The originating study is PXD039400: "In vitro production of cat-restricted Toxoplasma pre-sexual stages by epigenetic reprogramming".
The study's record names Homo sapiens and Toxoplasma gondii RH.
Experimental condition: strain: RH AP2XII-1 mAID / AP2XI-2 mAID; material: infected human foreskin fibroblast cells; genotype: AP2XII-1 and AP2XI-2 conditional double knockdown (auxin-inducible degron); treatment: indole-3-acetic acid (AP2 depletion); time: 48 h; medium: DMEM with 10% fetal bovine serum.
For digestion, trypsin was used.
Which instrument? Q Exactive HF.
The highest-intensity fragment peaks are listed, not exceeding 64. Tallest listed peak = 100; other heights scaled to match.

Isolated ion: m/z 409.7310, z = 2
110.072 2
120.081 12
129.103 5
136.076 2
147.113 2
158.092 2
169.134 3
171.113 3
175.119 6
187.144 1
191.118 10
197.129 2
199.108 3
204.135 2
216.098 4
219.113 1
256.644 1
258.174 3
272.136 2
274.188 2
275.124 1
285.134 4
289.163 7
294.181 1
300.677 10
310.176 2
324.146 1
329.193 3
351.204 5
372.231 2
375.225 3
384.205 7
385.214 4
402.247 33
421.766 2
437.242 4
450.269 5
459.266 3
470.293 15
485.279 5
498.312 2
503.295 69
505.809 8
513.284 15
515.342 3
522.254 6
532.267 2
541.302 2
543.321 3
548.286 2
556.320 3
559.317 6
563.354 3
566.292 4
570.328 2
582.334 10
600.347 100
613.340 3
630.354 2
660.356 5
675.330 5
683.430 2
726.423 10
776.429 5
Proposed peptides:
- AFPTLGGR [99%]
Formula: C37H59N11O10
Calculated monoisotopic mass: 817.4446 Da
Precursor error: +3.4 ppm
Share of listed intensity explained: 60%
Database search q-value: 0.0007
Protein match: Hyaluronan/mRNA-binding family protein (BN1205_058780, A0A0F7UUM4)
Position in protein: 365-372
Species: Toxoplasma gondii
Precursor neutral mass: 817.447 Da
Stretches of unproven order: A1-F2
Fragment annotation: {"175.119": "y1", "289.163": "y3", "402.247": "y4", "503.295": "y5", "600.347": "y6", "300.677": "y6^2", "219.113": "b2", "158.092": "y1-NH3", "272.136": "y3-NH3", "485.279": "y5-H2O", "582.334": "y6-H2O", "191.118": "a2", "171.113": "int LG", "199.108": "int PT", "120.081": "imm. F"}